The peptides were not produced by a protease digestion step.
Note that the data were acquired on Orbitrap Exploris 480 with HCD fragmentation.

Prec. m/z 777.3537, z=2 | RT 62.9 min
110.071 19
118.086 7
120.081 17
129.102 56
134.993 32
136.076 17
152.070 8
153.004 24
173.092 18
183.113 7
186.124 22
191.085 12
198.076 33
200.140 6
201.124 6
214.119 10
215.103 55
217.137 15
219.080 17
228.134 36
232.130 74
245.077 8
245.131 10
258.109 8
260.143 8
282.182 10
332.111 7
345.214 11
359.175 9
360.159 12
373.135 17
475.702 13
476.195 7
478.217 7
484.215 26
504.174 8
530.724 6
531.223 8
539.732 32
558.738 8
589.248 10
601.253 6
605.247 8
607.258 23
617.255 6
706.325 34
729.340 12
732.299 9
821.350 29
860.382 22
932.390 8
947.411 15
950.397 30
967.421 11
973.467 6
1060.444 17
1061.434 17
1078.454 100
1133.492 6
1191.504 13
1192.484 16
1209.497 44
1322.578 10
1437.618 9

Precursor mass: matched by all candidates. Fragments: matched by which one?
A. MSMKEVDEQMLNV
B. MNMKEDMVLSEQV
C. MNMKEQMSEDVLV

The answer is A.

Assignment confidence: firm
Matched peaks:
  118.09 y1
  232.13 y2
  345.21 y3
  219.08 b2
  478.22 b4
  607.26 b5
  706.33 b6
  821.35 b7
  950.40 b8
  475.70 b8^2+
  1078.45 b9
  539.73 b9^2+
  1209.50 b10
  605.25 b10^2+
  1322.58 b11
  214.12 y2-18
  215.10 y2-17
  332.11 b3-18
  589.25 b5-18
  932.39 b8-18
  1060.44 b9-18
  1061.43 b9-17
  530.72 b9-18^2+
  531.22 b9-17^2+
  191.09 a2
  200.14 int(LN-28)
  217.14 int(ML-28)
  228.13 int(LN)
  245.08 int(DE)
  245.13 int(ML)
  258.11 int(EQ)
  260.14 int(MK)
  359.18 int(MLN)
  373.14 int(DEQ)
  504.17 int(DEQM)